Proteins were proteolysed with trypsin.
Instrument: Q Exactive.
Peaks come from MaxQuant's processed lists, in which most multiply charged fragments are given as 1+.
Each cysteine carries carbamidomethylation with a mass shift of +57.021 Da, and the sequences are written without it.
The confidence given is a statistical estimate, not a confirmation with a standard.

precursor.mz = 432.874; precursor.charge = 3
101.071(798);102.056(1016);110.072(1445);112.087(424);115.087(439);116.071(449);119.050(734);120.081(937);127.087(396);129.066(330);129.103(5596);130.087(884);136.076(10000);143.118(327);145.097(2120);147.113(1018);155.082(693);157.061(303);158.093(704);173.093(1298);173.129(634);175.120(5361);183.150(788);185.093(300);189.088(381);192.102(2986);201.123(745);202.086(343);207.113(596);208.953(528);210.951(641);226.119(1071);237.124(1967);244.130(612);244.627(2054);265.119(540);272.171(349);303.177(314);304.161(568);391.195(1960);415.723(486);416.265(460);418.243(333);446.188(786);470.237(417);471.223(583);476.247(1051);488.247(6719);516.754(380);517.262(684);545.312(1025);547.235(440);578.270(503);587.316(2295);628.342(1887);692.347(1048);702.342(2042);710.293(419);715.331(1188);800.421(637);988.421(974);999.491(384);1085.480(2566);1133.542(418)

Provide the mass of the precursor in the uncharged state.
1295.600 Da, from (m/z − 1.00728) × 3.

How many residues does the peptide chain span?
Residue count: 11.

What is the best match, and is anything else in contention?
  YTSDKDVPSER (almost certain, 99%)

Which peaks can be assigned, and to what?
102.06 imm(E), 112.09 imm(R-NH3), 136.08 imm(Y), 158.09 y1-NH3, 175.12 y1, 185.09 internal PS, 189.09 internal TS, 237.12 a2, 244.13 internal DK, 244.63 y4^2, 265.12 b2, 304.16 y2, 391.20 y3, 415.72 y7^2, 446.19 internal SDKD, 470.24 y4-H2O, 471.22 y4-NH3, 488.25 y4, 516.75 y9^2, 587.32 y5, 702.34 y6, 1133.54 y10

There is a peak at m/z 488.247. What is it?
The peak at m/z 488.247 belongs to y4, i.e. the last 4 residues (PSER), charge 1+.

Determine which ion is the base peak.
The peak at m/z 136.076 belongs to imm(Y), i.e. the immonium ion of tyrosine.

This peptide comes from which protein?
Pre-mRNA-splicing factor CWC22 homolog (CWC22, Q9HCG8), residues 784 to 794.